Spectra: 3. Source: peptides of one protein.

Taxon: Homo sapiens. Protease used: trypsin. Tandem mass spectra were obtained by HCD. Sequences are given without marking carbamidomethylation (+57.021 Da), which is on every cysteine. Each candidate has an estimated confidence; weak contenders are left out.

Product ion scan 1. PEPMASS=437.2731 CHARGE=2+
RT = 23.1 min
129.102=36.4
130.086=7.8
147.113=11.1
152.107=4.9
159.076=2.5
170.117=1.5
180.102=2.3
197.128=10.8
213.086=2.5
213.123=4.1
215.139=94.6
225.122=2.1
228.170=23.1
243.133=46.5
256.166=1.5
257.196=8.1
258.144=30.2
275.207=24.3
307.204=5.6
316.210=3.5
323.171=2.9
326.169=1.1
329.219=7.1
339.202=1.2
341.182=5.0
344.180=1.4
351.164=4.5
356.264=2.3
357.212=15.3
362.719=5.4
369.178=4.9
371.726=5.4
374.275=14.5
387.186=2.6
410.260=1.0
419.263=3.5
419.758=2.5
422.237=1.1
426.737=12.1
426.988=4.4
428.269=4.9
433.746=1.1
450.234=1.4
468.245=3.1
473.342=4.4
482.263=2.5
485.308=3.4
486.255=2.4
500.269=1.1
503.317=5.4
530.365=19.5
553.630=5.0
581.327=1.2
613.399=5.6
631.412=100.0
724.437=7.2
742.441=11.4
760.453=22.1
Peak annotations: 147.113 -> y1, 275.207 -> y2, 374.275 -> y3, 473.342 -> y4, 530.365 -> y5, 631.412 -> y6, 316.210 -> y6^2, 760.453 -> y7, 243.133 -> b2, 344.180 -> b3, 500.269 -> b5, 129.102 -> y1-H2O, 130.086 -> y1-NH3, 257.196 -> y2-H2O, 356.264 -> y3-H2O, 613.399 -> y6-H2O, 307.204 -> y6-H2O^2, 742.441 -> y7-H2O, 371.726 -> y7-H2O^2, 225.122 -> b2-H2O, 326.169 -> b3-H2O, 482.263 -> b5-H2O, 581.327 -> b6-H2O, 215.139 -> a2, 428.269 -> precursor-H2O^2, 159.076 -> internal TG, 228.170 -> internal VK, 256.166 -> internal GVV, 258.144 -> internal TGV, 357.212 -> internal TGVV, 387.186 -> internal ETGV
Assignment: LETGVVKK
P(correct): 99%
Runners-up: nothing close

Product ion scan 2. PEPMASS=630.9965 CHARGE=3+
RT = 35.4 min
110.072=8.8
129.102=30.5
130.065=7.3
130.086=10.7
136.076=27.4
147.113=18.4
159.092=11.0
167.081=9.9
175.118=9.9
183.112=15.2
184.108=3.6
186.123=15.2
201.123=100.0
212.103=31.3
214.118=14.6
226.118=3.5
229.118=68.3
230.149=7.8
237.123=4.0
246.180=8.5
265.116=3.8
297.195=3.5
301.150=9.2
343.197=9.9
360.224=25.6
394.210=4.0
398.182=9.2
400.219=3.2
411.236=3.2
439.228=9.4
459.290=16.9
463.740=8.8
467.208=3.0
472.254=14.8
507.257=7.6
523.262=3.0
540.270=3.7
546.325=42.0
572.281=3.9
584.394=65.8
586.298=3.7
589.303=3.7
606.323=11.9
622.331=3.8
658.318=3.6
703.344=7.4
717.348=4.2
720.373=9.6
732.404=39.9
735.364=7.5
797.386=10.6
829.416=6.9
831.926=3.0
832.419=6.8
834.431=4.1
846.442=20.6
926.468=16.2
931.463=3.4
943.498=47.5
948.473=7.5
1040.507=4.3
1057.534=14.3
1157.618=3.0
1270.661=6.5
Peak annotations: 147.113 -> y1, 246.180 -> y2, 360.224 -> y3, 459.290 -> y4, 230.149 -> y4^2, 546.325 -> y5, 732.404 -> y6, 846.442 -> y7, 943.498 -> y8, 472.254 -> y8^2, 1057.534 -> y9, 1270.661 -> y11, 831.926 -> y14^2, 229.118 -> b2, 735.364 -> b6, 834.431 -> b7, 948.473 -> b8, 523.262 -> b9^2, 129.102 -> y1-H2O, 130.086 -> y1-NH3, 343.197 -> y3-NH3, 829.416 -> y7-NH3, 926.468 -> y8-NH3, 463.740 -> y8-NH3^2, 1040.507 -> y9-NH3, 717.348 -> b6-H2O, 931.463 -> b8-NH3, 201.123 -> a2, 184.108 -> internal NP-CO, 186.123 -> internal NV-CO, 212.103 -> internal NP, 214.118 -> internal NV, 237.123 -> internal YT-CO, 265.116 -> internal YT, 301.150 -> internal SVN, 398.182 -> internal PNW, 400.219 -> internal SVNV, 507.257 -> internal YTKN, 136.076 -> immonium Y, 159.092 -> immonium W
Assignment: VEYTKNVNPNWSVNVK
P(correct): 99%
Runners-up: nothing close

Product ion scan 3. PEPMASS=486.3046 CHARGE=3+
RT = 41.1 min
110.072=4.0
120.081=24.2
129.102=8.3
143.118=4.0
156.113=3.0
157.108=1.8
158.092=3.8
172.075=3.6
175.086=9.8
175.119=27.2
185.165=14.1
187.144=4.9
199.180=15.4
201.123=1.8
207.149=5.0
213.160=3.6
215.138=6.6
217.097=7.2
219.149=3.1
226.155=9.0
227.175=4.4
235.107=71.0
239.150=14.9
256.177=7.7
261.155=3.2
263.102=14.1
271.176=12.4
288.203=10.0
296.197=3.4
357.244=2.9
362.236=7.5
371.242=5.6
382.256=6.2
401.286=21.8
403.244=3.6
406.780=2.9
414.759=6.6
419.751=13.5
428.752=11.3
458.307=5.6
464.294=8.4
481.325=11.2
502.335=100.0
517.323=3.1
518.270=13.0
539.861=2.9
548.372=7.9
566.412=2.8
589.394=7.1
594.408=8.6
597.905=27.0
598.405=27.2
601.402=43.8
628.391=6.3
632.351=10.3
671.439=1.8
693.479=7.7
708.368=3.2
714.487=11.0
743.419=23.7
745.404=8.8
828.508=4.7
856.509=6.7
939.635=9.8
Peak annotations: 175.119 -> y1, 288.203 -> y2, 401.286 -> y3, 502.335 -> y4, 601.402 -> y5, 714.487 -> y6, 939.635 -> y8, 548.372 -> y9^2, 597.905 -> y10^2, 671.439 -> y11^2, 263.102 -> b2, 518.270 -> b4, 743.419 -> b6, 856.509 -> b7, 428.752 -> b7^2, 157.108 -> y1-H2O, 158.092 -> y1-NH3, 271.176 -> y2-NH3, 539.861 -> y9-NH3^2, 589.394 -> y10-NH3^2, 419.751 -> b7-H2O^2, 235.107 -> a2, 828.508 -> a7, 185.165 -> internal LV-CO, 187.144 -> internal TI-CO, 199.180 -> internal II-CO, 201.123 -> internal VT, 213.160 -> internal LV, 215.138 -> internal TI, 226.155 -> internal PK, 227.175 -> internal II, 256.177 -> internal VR, 382.256 -> internal RPK, 403.244 -> internal FVR, 481.325 -> internal VRPK, 120.081 -> immonium F, 598.405 -> y10^2 isotope
Assignment: DFVRPKLVTIIR
P(correct): 99%
Runners-up: nothing close

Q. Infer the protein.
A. Neuronal migration protein doublecortin (DCX, O43602).

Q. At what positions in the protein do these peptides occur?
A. VEYTKNVNPNWSVNVK (136-151), DFVRPKLVTIIR (175-186), LETGVVKK (220-227).

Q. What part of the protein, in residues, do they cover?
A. That is 36 of 365 residues, so 10%.